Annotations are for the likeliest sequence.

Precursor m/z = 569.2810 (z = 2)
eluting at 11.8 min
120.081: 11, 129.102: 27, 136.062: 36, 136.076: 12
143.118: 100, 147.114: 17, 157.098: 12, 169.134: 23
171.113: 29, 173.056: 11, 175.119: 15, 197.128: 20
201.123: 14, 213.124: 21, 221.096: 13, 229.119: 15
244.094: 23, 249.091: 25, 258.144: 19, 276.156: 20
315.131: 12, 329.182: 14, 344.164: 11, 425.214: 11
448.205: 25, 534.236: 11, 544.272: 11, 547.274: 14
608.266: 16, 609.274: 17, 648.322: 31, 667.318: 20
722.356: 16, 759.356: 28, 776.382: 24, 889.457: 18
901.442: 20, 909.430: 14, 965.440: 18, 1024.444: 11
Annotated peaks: y1-H2O (129.102) | y1 (147.114) | a2 (221.096) | b2 (249.091) | y2-H2O (258.144) | y2 (276.156) | internal QTV (329.182) | b3-H2O (344.164) | y4 (448.205) | y5 (547.274) | y6 (648.322) | y7-NH3 (759.356) | y7 (776.382) | y8 (889.457)
Best hit: M[Oxidation]TIQTVGDEK (90%)
Modifications: oxidation on M1 | Molecular formula: C46H80N12O19S | Precursor mass error: +8.0 ppm | Intensity explained: 36% | Protein's organism: Escherichia coli | Neutral mass: 1136.547 Da | Residues whose order the peaks leave open: M1-T2, G7-D8

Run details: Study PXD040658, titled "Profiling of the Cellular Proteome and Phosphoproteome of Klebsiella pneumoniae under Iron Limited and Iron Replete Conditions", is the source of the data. Source organism: Escherichia coli. The proteins had been digested by trypsin. Note that the data were acquired on Orbitrap Exploris 240 with HCD fragmentation.